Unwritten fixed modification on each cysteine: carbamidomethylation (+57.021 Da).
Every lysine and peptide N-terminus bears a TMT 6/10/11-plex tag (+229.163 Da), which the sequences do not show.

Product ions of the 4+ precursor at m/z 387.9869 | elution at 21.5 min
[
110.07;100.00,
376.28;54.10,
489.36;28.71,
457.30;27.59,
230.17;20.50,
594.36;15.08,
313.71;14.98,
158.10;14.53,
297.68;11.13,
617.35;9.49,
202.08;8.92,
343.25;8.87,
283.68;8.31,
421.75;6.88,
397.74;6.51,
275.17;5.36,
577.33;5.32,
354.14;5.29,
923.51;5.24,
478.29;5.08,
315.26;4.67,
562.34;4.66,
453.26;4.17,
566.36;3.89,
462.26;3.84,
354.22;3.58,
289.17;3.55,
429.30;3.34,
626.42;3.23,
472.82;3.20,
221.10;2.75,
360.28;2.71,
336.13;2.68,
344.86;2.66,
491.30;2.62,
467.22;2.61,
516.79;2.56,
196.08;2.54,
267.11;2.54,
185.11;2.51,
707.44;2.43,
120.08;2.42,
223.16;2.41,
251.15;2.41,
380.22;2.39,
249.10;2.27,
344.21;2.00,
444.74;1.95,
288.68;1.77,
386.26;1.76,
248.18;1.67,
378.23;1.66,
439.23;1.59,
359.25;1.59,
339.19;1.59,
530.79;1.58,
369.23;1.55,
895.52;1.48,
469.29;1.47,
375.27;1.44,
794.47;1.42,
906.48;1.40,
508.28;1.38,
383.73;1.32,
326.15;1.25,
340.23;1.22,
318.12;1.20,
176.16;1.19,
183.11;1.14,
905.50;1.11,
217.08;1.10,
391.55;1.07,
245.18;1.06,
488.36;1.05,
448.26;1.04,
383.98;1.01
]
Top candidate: INHLSQ(deam)HLK
Certainty: firm
Modifications: deamidation on Q6
Theoretical neutral mass: 1547.9190 Da
Mass error: -0.3 ppm
Bond coverage: 8 of 8
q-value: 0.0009
Observed mass: 1547.918 Da
Order not fixed by the main ion series: none
Interpreted peaks:
m/z 110.07: H immonium
m/z 376.28: y(1)
m/z 489.36: y(2)
m/z 457.30: b(2)
m/z 230.17: intact tag
m/z 594.36: b(3)
m/z 313.71: y(3)^2
m/z 297.68: b(3)^2
m/z 343.25: b(1)
m/z 421.75: y(5)^2
m/z 397.74: b(5)^2
m/z 577.33: b(3)-NH3
m/z 354.14: int SQ(deam)H
m/z 923.51: b(6)
m/z 478.29: y(6)^2
m/z 315.26: a(1)
m/z 453.26: b(6)-H2O^2
m/z 566.36: a(3)
m/z 462.26: b(6)^2
m/z 354.22: b(4)^2
m/z 289.17: b(3)-NH3^2
m/z 429.30: a(2)
m/z 626.42: y(3)
m/z 336.13: int SQ(deam)H-H2O
m/z 467.22: int HLSQ(deam)
m/z 267.11: int Q(deam)H
m/z 707.44: b(4)
m/z 223.16: int HL-CO
m/z 251.15: int HL
m/z 288.68: b(3)-H2O^2
m/z 378.23: y(4)^2
m/z 359.25: y(1)-NH3
m/z 530.79: b(7)^2
m/z 895.52: a(6)
m/z 469.29: y(6)-H2O^2
m/z 794.47: b(5)
m/z 906.48: b(6)-NH3
m/z 383.73: precursor-NH3^4
m/z 905.50: b(6)-H2O
m/z 217.08: int SQ(deam)
m/z 245.18: y(2)^2
m/z 383.98: precursor-NH3^4 M+1

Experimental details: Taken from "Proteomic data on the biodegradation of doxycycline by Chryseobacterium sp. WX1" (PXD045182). The sample derives from Chryseobacterium sp. P567. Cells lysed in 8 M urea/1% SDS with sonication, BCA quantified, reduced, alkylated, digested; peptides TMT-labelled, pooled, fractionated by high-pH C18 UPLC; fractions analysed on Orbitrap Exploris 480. Experimental condition: strain: WX1; material: cells; time: 24 h; medium: doxycycline degradation medium. Enzyme used for proteolysis: trypsin. The fragmentation method was HCD, and the measurements were made on Orbitrap Exploris 480.